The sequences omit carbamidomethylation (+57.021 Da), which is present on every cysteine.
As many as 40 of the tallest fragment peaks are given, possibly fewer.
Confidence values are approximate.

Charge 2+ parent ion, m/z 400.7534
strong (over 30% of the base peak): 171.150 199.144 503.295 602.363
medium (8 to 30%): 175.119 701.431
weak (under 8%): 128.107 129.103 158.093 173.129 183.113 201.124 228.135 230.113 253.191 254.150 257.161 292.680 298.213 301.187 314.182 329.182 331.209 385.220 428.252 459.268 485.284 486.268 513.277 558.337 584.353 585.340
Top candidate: VVVTAGVR [99%]
Elemental formula: C35H65N11O10 | Backbone bonds with an ion: 5 of 7 | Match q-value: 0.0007 | Precursor neutral mass: 799.492 Da | Specificity: one end was not made by the enzyme
Peak identities: y6 (602.363); a2 (171.150); y5 (503.295); b2 (199.144); y7 (701.431); y1 (175.119); y3 (331.209); y3-NH3 (314.182); y6-H2O (584.353); y4-NH3 (385.220); internal VTAG (329.182); internal VT (201.124); internal VT-CO (173.129); y1-NH3 (158.093); y6-NH3 (585.340); y2-NH3 (257.161); y5-NH3 (486.268); internal VT-H2O (183.113); internal TAG (230.113); b3 (298.213); y5-H2O (485.284); y6-H2O++ (292.680); internal AGV (228.135)

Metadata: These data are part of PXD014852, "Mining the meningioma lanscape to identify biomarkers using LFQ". Sample from Homo sapiens. Experimental condition: material: brain tumor tissue; clinical group: meningioma. Peptides were generated by digestion with trypsin. Mass spectrometer: Q Exactive. Fragmentation method: HCD.